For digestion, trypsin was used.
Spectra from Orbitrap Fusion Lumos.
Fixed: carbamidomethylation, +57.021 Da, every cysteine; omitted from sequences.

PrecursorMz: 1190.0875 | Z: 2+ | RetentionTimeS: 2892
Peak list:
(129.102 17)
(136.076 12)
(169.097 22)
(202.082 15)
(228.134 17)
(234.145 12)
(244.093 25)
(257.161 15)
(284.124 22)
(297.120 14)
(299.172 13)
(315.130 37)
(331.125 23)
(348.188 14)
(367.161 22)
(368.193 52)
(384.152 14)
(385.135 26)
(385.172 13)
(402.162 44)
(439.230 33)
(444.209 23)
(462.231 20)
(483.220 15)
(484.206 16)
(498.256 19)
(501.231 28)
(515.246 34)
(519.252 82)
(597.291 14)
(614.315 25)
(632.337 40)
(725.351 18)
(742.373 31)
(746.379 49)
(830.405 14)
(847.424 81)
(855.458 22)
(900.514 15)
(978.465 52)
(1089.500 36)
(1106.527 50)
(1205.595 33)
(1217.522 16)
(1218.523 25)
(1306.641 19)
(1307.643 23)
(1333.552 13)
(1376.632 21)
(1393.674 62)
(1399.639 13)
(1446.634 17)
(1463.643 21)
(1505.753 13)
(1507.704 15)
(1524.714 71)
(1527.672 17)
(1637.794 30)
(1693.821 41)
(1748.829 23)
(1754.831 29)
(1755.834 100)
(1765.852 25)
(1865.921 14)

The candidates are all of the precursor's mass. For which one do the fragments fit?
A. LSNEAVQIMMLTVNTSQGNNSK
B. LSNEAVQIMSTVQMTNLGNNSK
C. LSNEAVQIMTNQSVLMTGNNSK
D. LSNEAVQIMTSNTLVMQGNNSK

B
A count of matched b and y ions gives 13 for A, 20 for B, 13 for C and 14 for D.

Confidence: secure
Annotation:
129.102,y1-18
202.082,SN internal
228.134,VQ internal
234.145,y2
244.093,NE internal
297.120,NEA-18 internal
299.172,AVQ internal
315.130,NEA internal
331.125,SNE internal
348.188,y3
402.162,SNEA internal
444.209,b4
462.231,y4
515.246,b5
519.252,y5
597.291,b6-17
614.315,b6
632.337,y6
725.351,b7-17
742.373,b7
746.379,y7
830.405,y8-17
847.424,y8
855.458,b8
978.465,y9
1089.500,y10-17
1106.527,y10
1205.595,y11
1306.641,y12
1307.643,y12 M+1
1393.674,y13
1524.714,y14
1637.794,y15
1748.829,y16-17
1765.852,y16